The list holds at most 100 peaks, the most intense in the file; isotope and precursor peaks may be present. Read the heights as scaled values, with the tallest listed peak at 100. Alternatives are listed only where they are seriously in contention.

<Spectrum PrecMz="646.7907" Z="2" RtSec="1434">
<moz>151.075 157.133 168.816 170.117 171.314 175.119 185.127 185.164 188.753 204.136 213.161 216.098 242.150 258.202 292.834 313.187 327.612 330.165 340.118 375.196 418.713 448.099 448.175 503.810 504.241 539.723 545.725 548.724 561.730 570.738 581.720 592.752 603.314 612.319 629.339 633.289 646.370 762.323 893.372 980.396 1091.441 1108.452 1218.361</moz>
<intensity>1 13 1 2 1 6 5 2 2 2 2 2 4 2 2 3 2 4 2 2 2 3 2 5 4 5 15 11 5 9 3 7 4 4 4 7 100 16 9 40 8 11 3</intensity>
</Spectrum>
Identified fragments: 175.119 [y1], 375.196 [y3], 504.241 [y4], 633.289 [y5], 762.323 [y6], 893.372 [y7], 980.396 [y8], 1108.452 [y9], 185.127 [b2], 313.187 [b3], 1091.441 [y9-NH3], 545.725 [y9-H2O²⁺], 157.133 [a2], 216.098 [int(QS)], 242.150 [int(LQ)]
Putative peptide: ALQSMEEEAER
Probability: 99%
Monoisotopic mass: 1291.5714 Da
Share of listed intensity explained: 43%
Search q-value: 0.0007
Measured neutral mass: 1291.567 Da

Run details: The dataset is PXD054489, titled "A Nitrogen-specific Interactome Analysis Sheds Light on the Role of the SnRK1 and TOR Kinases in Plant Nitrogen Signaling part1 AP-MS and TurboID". Sample species: Arabidopsis thaliana. Sample conditions: strain: PSB-D cell culture; material: cell suspension culture cells. The digesting enzyme was trypsin. Tandem mass spectra were obtained on Q Exactive.